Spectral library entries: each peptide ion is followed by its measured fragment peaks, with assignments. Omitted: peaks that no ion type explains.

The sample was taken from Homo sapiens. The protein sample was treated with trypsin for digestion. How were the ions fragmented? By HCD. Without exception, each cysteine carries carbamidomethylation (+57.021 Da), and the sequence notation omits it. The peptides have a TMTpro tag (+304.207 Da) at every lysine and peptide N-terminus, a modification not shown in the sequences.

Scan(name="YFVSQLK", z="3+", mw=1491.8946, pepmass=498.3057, peaks=[
    (120.081,32,"Imm-F"),
    (169.097,2,"internal-VS-H2O"),
    (187.107,2,"internal-VS"),
    (188.103,1,"internal-SQ-CO"),
    (198.087,2,"internal-SQ-H2O"),
    (216.097,15,"internal-SQ"),
    (282.706,2,"y2^2"),
    (305.215,9,"intact tag"),
    (440.284,12,"a1"),
    (451.320,76,"y1"),
    (468.278,69,"b1"),
    (564.404,38,"y2"),
    (587.351,17,"a2"),
    (615.346,100,"b2"),
    (675.435,11,"y3-NH3"),
    (686.419,8,"a3"),
    (692.461,4,"y3"),
    (714.413,28,"b3"),
    (762.468,3,"y4-NH3"),
    (779.493,6,"y4"),
    (783.435,14,"b4-H2O"),
    (801.445,8,"b4"),
    (901.507,1,"a5"),
    (911.494,3,"b5-H2O"),
    (929.502,3,"b5")
])
Reliability: very high

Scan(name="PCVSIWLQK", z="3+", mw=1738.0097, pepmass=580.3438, peaks=[
    (159.091,100,"Imm-W"),
    (281.678,4,"y2-NH3^2"),
    (305.215,23,"intact tag"),
    (451.320,68,"y1"),
    (562.295,28,"b2"),
    (562.352,38,"y2-NH3"),
    (633.370,10,"a3"),
    (661.367,25,"b3"),
    (692.462,26,"y3"),
    (720.405,4,"a4"),
    (730.387,48,"b4-H2O"),
    (748.397,59,"b4"),
    (833.487,13,"a5"),
    (843.471,21,"b5-H2O"),
    (861.482,40,"b5"),
    (878.541,8,"y4"),
    (1019.568,4,"a6"),
    (1047.563,6,"b6")
])
Reliability: very high

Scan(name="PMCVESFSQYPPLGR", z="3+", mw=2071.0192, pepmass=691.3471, peaks=[
    (120.081,80,"Imm-F"),
    (136.075,20,"Imm-Y"),
    (175.119,12,"y1"),
    (183.149,4,"internal-PL-CO"),
    (207.112,15,"internal-SF-CO"),
    (211.144,3,"internal-PL"),
    (216.098,12,"internal-SQ"),
    (217.097,4,"internal-SF-H2O"),
    (221.642,4,"y4^2"),
    (229.118,5,"internal-VE"),
    (232.140,12,"y2"),
    (235.107,8,"internal-SF"),
    (270.168,14,"y5^2"),
    (305.215,11,"intact tag"),
    (308.196,4,"internal-PPL"),
    (345.224,3,"y3"),
    (425.250,6,"y4-NH3"),
    (442.276,29,"y4"),
    (505.315,6,"a2"),
    (522.303,19,"y5-NH3"),
    (533.309,43,"b2"),
    (539.328,100,"y5"),
    (665.344,13,"a3"),
    (685.367,3,"y6-NH3"),
    (693.339,72,"b3"),
    (702.392,41,"y6"),
    (764.412,8,"a4"),
    (792.407,33,"b4"),
    (813.424,8,"y7-NH3"),
    (830.449,14,"y7"),
    (893.454,4,"a5"),
    (917.481,32,"y8"),
    (921.449,28,"b5"),
    (980.487,3,"a6"),
    (990.471,28,"b6-H2O"),
    (1008.482,18,"b6"),
    (1064.550,9,"y9"),
    (1151.581,16,"y10"),
    (1224.573,4,"b8-H2O"),
    (1280.623,7,"y11")
])
Reliability: very high

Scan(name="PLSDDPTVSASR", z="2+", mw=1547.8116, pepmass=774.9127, peaks=[
    (158.092,1,"y1-NH3"),
    (175.119,6,"y1"),
    (181.097,1,"internal-PT-H2O"),
    (199.107,1,"internal-PT"),
    (245.124,2,"y2-NH3"),
    (262.150,1,"y2"),
    (305.215,4,"intact tag"),
    (333.188,1,"y3"),
    (385.207,1,"internal-PTVS"),
    (403.192,1,"y4-NH3"),
    (420.220,4,"y4"),
    (487.358,2,"a2"),
    (515.353,4,"b2"),
    (519.288,1,"y5"),
    (602.384,2,"b3"),
    (699.376,7,"y7-H2O"),
    (700.363,4,"y7-NH3"),
    (717.386,100,"y7"),
    (765.905,2,"prec-H2O^2"),
    (814.409,2,"y8-H2O"),
    (815.388,1,"y8-NH3"),
    (832.431,30,"b5"),
    (947.438,2,"y9"),
    (1012.526,2,"b7-H2O"),
    (1030.537,2,"b7"),
    (1034.472,4,"y10"),
    (1147.555,1,"y11")
])
Reliability: very high

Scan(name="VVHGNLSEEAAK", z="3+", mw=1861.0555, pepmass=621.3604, peaks=[
    (110.071,60,"Imm-H"),
    (172.072,5,"internal-GN"),
    (195.088,4,"internal-HG"),
    (217.082,4,"internal-SE"),
    (237.135,2,"internal-VH"),
    (305.215,11,"intact tag"),
    (309.130,5,"internal-HGN"),
    (320.709,39,"b3^2"),
    (346.125,3,"internal-SEE"),
    (349.220,44,"b4^2"),
    (376.289,8,"a1"),
    (397.237,3,"b5-H2O^2"),
    (404.284,32,"b1"),
    (406.241,100,"b5^2"),
    (451.321,42,"y1"),
    (462.783,23,"b6^2"),
    (475.358,4,"a2"),
    (497.294,23,"b7-H2O^2"),
    (503.352,69,"b2"),
    (506.299,11,"b7^2"),
    (522.358,40,"y2"),
    (561.815,8,"b8-H2O^2"),
    (570.821,8,"b8^2"),
    (593.396,31,"y3"),
    (612.414,5,"a3"),
    (626.339,2,"b9-H2O^2"),
    (635.343,10,"b9^2"),
    (640.410,18,"b3"),
    (670.859,3,"b10^2"),
    (697.435,4,"b4"),
    (704.427,6,"y4-H2O"),
    (722.437,20,"y4"),
    (811.475,9,"b5"),
    (833.465,4,"y5-H2O"),
    (851.478,15,"y5"),
    (920.495,3,"y6-H2O"),
    (938.511,20,"y6"),
    (1051.592,4,"y7"),
    (1222.661,2,"y9")
])
Reliability: very high